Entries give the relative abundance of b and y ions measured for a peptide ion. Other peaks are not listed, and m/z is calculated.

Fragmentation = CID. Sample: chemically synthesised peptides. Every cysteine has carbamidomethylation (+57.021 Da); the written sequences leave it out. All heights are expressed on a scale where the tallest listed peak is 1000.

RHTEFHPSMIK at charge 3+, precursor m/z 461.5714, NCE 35
x 130.602, ab 10, label y2^2+;
x 147.113, ab 61, label y1;
x 198.111, ab 10, label b3^2+;
x 239.638, ab 10, label y4^2+;
x 260.197, ab 20, label y2;
x 262.632, ab 41, label b4^2+;
x 288.165, ab 163, label y5^2+;
x 294.167, ab 41, label b2;
x 336.167, ab 51, label b5^2+;
x 356.694, ab 143, label y6^2+;
x 391.237, ab 367, label y3;
x 395.215, ab 20, label b3;
x 404.696, ab 551, label b6^2+;
x 430.228, ab 521, label y7^2+;
x 453.222, ab 541, label b7^2+;
x 478.269, ab 61, label y4;
x 494.750, ab 20, label y8^2+;
x 496.738, ab 112, label b8^2+;
x 524.258, ab 551, label b4;
x 545.273, ab 286, label y9^2+;
x 562.259, ab 377, label b9^2+;
x 575.322, ab 1000, label y5;
x 613.803, ab 82, label y10^2+;
x 618.801, ab 725, label b10^2+;
x 671.326, ab 357, label b5;
x 712.381, ab 41, label y6;
x 808.385, ab 153, label b6;
x 859.449, ab 10, label y7

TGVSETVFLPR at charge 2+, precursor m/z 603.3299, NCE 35
x 175.119, ab 20, label y1;
x 258.145, ab 110, label b3;
x 272.172, ab 530, label y2;
x 345.177, ab 60, label b4;
x 366.724, ab 20, label y6^2+;
x 385.256, ab 570, label y3;
x 431.245, ab 20, label y7^2+;
x 474.219, ab 120, label b5;
x 474.761, ab 40, label y8^2+;
x 524.295, ab 60, label y9^2+;
x 532.324, ab 1000, label y4;
x 552.806, ab 50, label y10^2+;
x 575.267, ab 310, label b6;
x 631.393, ab 380, label y5;
x 674.336, ab 240, label b7;
x 732.440, ab 550, label y6;
x 821.404, ab 220, label b8;
x 861.483, ab 220, label y7;
x 934.488, ab 300, label b9;
x 948.515, ab 730, label y8;
x 1031.541, ab 10, label b10;
x 1047.583, ab 30, label y9

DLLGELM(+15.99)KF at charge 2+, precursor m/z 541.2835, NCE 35
x 166.086, ab 100, label y1;
x 229.118, ab 490, label b2;
x 294.181, ab 140, label y2;
x 342.202, ab 300, label b3;
x 370.686, ab 10, label y6^2+;
x 399.224, ab 60, label b4;
x 427.228, ab 660, label y7^2+;
x 441.217, ab 130, label y3;
x 458.744, ab 220, label b8^2+;
x 483.770, ab 30, label y8^2+;
x 528.266, ab 180, label b5;
x 554.301, ab 160, label y4;
x 641.350, ab 70, label b6;
x 683.343, ab 110, label y5;
x 740.365, ab 1000, label y6;
x 788.386, ab 190, label b7;
x 853.449, ab 480, label y7;
x 916.481, ab 330, label b8

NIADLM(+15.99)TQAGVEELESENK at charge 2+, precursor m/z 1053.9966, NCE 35
x 299.171, ab 10, label b3;
x 390.198, ab 20, label y3;
x 414.198, ab 80, label b4;
x 477.230, ab 350, label y4;
x 527.282, ab 60, label b5;
x 602.788, ab 10, label y11^2+;
x 606.273, ab 290, label y5;
x 674.318, ab 150, label b6;
x 717.341, ab 30, label y13^2+;
x 719.357, ab 230, label y6;
x 775.365, ab 130, label b7;
x 790.859, ab 30, label y14^2+;
x 847.401, ab 80, label y15^2+;
x 848.400, ab 360, label y7;
x 903.424, ab 260, label b8;
x 904.915, ab 150, label y16^2+;
x 940.433, ab 430, label y17^2+;
x 974.461, ab 350, label b9;
x 977.442, ab 790, label y8;
x 996.975, ab 60, label y18^2+;
x 1031.483, ab 160, label b10;
x 1076.511, ab 130, label y9;
x 1130.551, ab 270, label b11;
x 1133.532, ab 1000, label y10;
x 1204.569, ab 800, label y11;
x 1259.594, ab 120, label b12;
x 1332.628, ab 250, label y12;
x 1388.636, ab 120, label b13;
x 1433.675, ab 460, label y13;
x 1501.720, ab 120, label b14;
x 1580.711, ab 240, label y14;
x 1630.763, ab 230, label b15;
x 1693.795, ab 80, label y15;
x 1717.795, ab 30, label b16;
x 1808.822, ab 100, label y16;
x 1846.838, ab 40, label b17;
x 1879.859, ab 30, label y17;
x 1960.880, ab 20, label b18

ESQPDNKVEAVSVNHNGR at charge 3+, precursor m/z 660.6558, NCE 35
x 232.140, ab 10, label y2;
x 299.146, ab 30, label y5^2+;
x 345.140, ab 20, label b3;
x 346.183, ab 60, label y3;
x 348.680, ab 20, label y6^2+;
x 392.196, ab 80, label y7^2+;
x 441.731, ab 40, label y8^2+;
x 442.193, ab 10, label b4;
x 477.249, ab 60, label y9^2+;
x 483.242, ab 100, label y4;
x 514.238, ab 20, label b9^2+;
x 541.771, ab 70, label y10^2+;
x 549.757, ab 40, label b10^2+;
x 591.305, ab 40, label y11^2+;
x 597.285, ab 240, label y5;
x 599.291, ab 40, label b11^2+;
x 642.807, ab 60, label b12^2+;
x 696.354, ab 100, label y6;
x 712.374, ab 110, label y13^2+;
x 769.887, ab 40, label y14^2+;
x 783.386, ab 250, label y7;
x 818.414, ab 1000, label y15^2+;
x 874.914, ab 30, label b16^2+;
x 882.454, ab 50, label y8;
x 953.491, ab 40, label y9;
x 1027.469, ab 20, label b9;
x 1082.534, ab 30, label y10;
x 1098.506, ab 40, label b10;
x 1197.575, ab 20, label b11

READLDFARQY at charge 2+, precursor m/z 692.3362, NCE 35
x 286.151, ab 40, label b2;
x 293.153, ab 30, label b5^2+;
x 310.140, ab 10, label y2;
x 357.188, ab 40, label b3;
x 400.190, ab 60, label y6^2+;
x 466.241, ab 20, label y3;
x 472.215, ab 740, label b4;
x 537.770, ab 340, label b9^2+;
x 585.299, ab 70, label b5;
x 601.799, ab 80, label b10^2+;
x 684.346, ab 470, label y5;
x 700.326, ab 1000, label b6;
x 799.373, ab 50, label y6;
x 847.394, ab 90, label b7;
x 912.457, ab 680, label y7;
x 918.432, ab 110, label b8;
x 1027.484, ab 30, label y8;
x 1098.521, ab 60, label y9;
x 1227.564, ab 50, label y10

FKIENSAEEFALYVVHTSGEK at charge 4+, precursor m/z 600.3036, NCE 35
x 253.133, ab 10, label y7^3+;
x 259.652, ab 20, label b4^2+;
x 276.171, ab 50, label b2;
x 286.156, ab 10, label y8^3+;
x 316.674, ab 50, label b5^2+;
x 329.661, ab 90, label y6^2+;
x 340.510, ab 20, label y9^3+;
x 360.190, ab 30, label b6^2+;
x 378.205, ab 40, label y10^3+;
x 379.196, ab 60, label y7^2+;
x 389.255, ab 30, label b3;
x 395.708, ab 140, label b7^2+;
x 401.884, ab 20, label y11^3+;
x 420.209, ab 20, label y4;
x 428.730, ab 160, label y8^2+;
x 450.907, ab 200, label y12^3+;
x 460.230, ab 150, label b8^2+;
x 493.921, ab 40, label y13^3+;
x 510.261, ab 440, label y9^2+;
x 518.297, ab 60, label b4;
x 521.257, ab 40, label y5;
x 524.751, ab 280, label b9^2+;
x 536.935, ab 110, label y14^3+;
x 560.614, ab 70, label y15^3+;
x 566.803, ab 300, label y10^2+;
x 589.625, ab 230, label y16^3+;
x 626.653, ab 30, label b16^3+;
x 627.639, ab 30, label y17^3+;
x 632.340, ab 30, label b5;
x 633.804, ab 140, label b11^2+;
x 658.315, ab 70, label y6;
x 660.335, ab 40, label b17^3+;
x 670.653, ab 20, label y18^3+;
x 675.856, ab 650, label y12^2+;
x 690.346, ab 90, label b12^2+;
x 708.348, ab 40, label y19^3+;
x 719.372, ab 70, label b6;
x 740.378, ab 610, label y13^2+;
x 751.046, ab 30, label y20^3+;
x 757.384, ab 110, label y7;
x 771.877, ab 20, label b13^2+;
x 790.409, ab 120, label b7;
x 804.899, ab 1000, label y14^2+;
x 821.412, ab 30, label b14^2+;
x 840.417, ab 70, label y15^2+;
x 856.452, ab 70, label y8;
x 883.933, ab 10, label y16^2+;
x 919.452, ab 70, label b8;
x 939.475, ab 20, label b16^2+;
x 940.955, ab 20, label y17^2+;
x 1019.516, ab 30, label y9;
x 1048.495, ab 70, label b9

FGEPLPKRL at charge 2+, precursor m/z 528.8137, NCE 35
x 205.097, ab 240, label b2;
x 257.179, ab 20, label y4^2+;
x 288.203, ab 50, label y2;
x 313.721, ab 10, label y5^2+;
x 334.140, ab 210, label b3;
x 362.247, ab 780, label y6^2+;
x 416.298, ab 30, label y3;
x 426.769, ab 50, label y7^2+;
x 431.193, ab 30, label b4;
x 455.279, ab 250, label y8^2+;
x 463.266, ab 150, label b8^2+;
x 513.351, ab 710, label y4;
x 544.277, ab 80, label b5;
x 626.435, ab 70, label y5;
x 641.329, ab 30, label b6;
x 723.488, ab 1000, label y6;
x 852.530, ab 20, label y7;
x 909.552, ab 20, label y8

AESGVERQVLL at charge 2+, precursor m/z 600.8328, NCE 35
x 201.087, ab 30, label b2;
x 245.186, ab 270, label y2;
x 344.254, ab 20, label y3;
x 428.766, ab 600, label y7^2+;
x 444.209, ab 50, label b5;
x 472.313, ab 50, label y4;
x 478.743, ab 300, label b9^2+;
x 500.793, ab 140, label y9^2+;
x 535.285, ab 1000, label b10^2+;
x 565.314, ab 70, label y10^2+;
x 573.251, ab 70, label b6;
x 628.414, ab 60, label y5;
x 729.353, ab 40, label b7;
x 757.457, ab 140, label y6;
x 856.525, ab 20, label y7;
x 857.411, ab 70, label b8;
x 913.547, ab 30, label y8;
x 956.480, ab 620, label b9;
x 1000.579, ab 70, label y9;
x 1069.564, ab 30, label b10

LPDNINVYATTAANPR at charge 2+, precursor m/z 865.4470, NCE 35
x 272.172, ab 60, label y2;
x 326.171, ab 20, label b3;
x 386.215, ab 60, label y3;
x 440.214, ab 120, label b4;
x 457.252, ab 70, label y4;
x 528.289, ab 140, label y5;
x 532.280, ab 10, label y10^2+;
x 553.298, ab 110, label b5;
x 629.337, ab 190, label y6;
x 667.341, ab 60, label b6;
x 730.384, ab 280, label y7;
x 766.409, ab 170, label b7;
x 801.421, ab 460, label y8;
x 808.905, ab 200, label y15^2+;
x 929.473, ab 60, label b8;
x 964.485, ab 1000, label y9;
x 1000.510, ab 50, label b9;
x 1063.553, ab 240, label y10;
x 1101.557, ab 30, label b10;
x 1177.596, ab 690, label y11;
x 1202.605, ab 20, label b11;
x 1273.642, ab 30, label b12;
x 1290.680, ab 90, label y12;
x 1344.679, ab 30, label b13;
x 1404.723, ab 50, label y13;
x 1458.722, ab 70, label b14;
x 1519.750, ab 60, label y14;
x 1555.775, ab 20, label b15

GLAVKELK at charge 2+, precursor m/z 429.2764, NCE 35
x 147.113, ab 130, label y1;
x 171.113, ab 250, label b2;
x 242.150, ab 340, label b3;
x 259.171, ab 30, label y4^2+;
x 260.197, ab 920, label y2;
x 308.705, ab 30, label y5^2+;
x 341.218, ab 140, label b4;
x 344.224, ab 840, label y6^2+;
x 389.239, ab 90, label y3;
x 400.766, ab 120, label y7^2+;
x 469.313, ab 90, label b5;
x 517.334, ab 290, label y4;
x 598.356, ab 1000, label b6;
x 616.403, ab 340, label y5;
x 687.440, ab 640, label y6;
x 711.440, ab 170, label b7

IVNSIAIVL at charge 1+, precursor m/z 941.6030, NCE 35
x 327.203, ab 10, label b3;
x 527.319, ab 40, label b5;
x 598.356, ab 190, label b6;
x 711.440, ab 560, label b7;
x 729.451, ab 10, label y7;
x 810.508, ab 1000, label b8;
x 828.519, ab 20, label y8

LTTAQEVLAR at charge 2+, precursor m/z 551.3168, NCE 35
x 175.119, ab 73, label y1;
x 215.139, ab 207, label b2;
x 246.156, ab 268, label y2;
x 316.187, ab 12, label b3;
x 358.208, ab 73, label y6^2+;
x 359.240, ab 390, label y3;
x 387.224, ab 85, label b4;
x 393.727, ab 24, label y7^2+;
x 444.251, ab 317, label y8^2+;
x 458.309, ab 256, label y4;
x 494.775, ab 134, label y9^2+;
x 515.282, ab 110, label b5;
x 587.351, ab 390, label y5;
x 644.325, ab 85, label b6;
x 715.410, ab 634, label y6;
x 743.393, ab 146, label b7;
x 786.447, ab 281, label y7;
x 856.477, ab 146, label b8;
x 887.495, ab 1000, label y8;
x 927.515, ab 85, label b9;
x 988.542, ab 49, label y9

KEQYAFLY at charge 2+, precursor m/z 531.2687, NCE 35
x 182.081, ab 270, label y1;
x 295.165, ab 170, label y2;
x 384.190, ab 30, label b6^2+;
x 386.203, ab 40, label b3;
x 440.732, ab 220, label b7^2+;
x 442.234, ab 150, label y3;
x 513.271, ab 60, label y4;
x 549.267, ab 40, label b4;
x 620.304, ab 190, label b5;
x 676.334, ab 50, label y5;
x 767.372, ab 370, label b6;
x 880.456, ab 1000, label b7